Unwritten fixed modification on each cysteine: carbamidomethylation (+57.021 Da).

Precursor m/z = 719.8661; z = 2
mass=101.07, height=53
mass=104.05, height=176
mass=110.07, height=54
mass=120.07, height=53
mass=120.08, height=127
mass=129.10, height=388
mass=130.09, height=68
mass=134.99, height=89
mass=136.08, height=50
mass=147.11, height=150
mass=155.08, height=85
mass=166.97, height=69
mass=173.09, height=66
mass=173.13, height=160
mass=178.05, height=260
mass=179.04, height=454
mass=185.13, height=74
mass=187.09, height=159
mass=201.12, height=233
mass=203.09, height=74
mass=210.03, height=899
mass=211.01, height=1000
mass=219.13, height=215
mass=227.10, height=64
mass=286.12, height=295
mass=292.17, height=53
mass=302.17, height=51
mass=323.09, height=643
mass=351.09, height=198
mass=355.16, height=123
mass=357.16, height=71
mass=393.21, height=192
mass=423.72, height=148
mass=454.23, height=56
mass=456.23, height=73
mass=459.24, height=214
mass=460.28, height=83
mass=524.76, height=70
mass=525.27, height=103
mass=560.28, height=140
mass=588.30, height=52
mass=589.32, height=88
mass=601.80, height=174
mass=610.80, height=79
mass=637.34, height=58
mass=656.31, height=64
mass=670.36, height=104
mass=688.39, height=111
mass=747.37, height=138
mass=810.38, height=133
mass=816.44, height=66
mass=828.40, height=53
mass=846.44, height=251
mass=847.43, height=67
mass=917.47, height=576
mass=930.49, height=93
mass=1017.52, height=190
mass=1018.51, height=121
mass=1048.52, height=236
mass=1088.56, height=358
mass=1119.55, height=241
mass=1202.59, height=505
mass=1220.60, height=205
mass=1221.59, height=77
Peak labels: y1 +T (120.07); y2 +V (219.13); b2 +KY (292.17); b3 +T (393.21); b6 +PEQ (747.37); b7 +V (846.44); b7++ (423.72); b8 +A (917.47); b8++ (459.24); b9 +M (1048.52); b9++ (524.76); b10 +A (1119.55); b10++ (560.28); b11 +T (1220.60); b11++ (610.80); y2-H2O (201.12); y3-H2O (302.17); b11-H2O (1202.59); b11-H2O++ (601.80); internal PEQ (355.16); internal PEQV (454.23); internal PEQVA (525.27); internal PEQVAM (656.31); Imm-Q (101.07); Imm-M (104.05); Imm-Y (136.08)
Sequences that fit:
1. KYTPEQVAMATVT 99%
Modified residues: none | Monoisotopic mass: 1437.7174 Da | Matched intensity: 38% | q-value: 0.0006 | From protein: Fructose-bisphosphate aldolase B (Aldob, Q91Y97) | Location: 243-255 | Species: Mus musculus | Observed mass: 1437.718 Da | Order not fixed by the main ion series: K1-Y2, P4-Q6

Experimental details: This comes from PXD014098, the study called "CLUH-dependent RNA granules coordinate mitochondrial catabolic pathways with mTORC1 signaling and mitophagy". Species sampled: Mus musculus. Sample details: material: primary hepatocytes; genotype: liver-specific Cluh knockout. Digestion: trypsin. The instrument in this experiment was Q Exactive; ions were fragmented by HCD.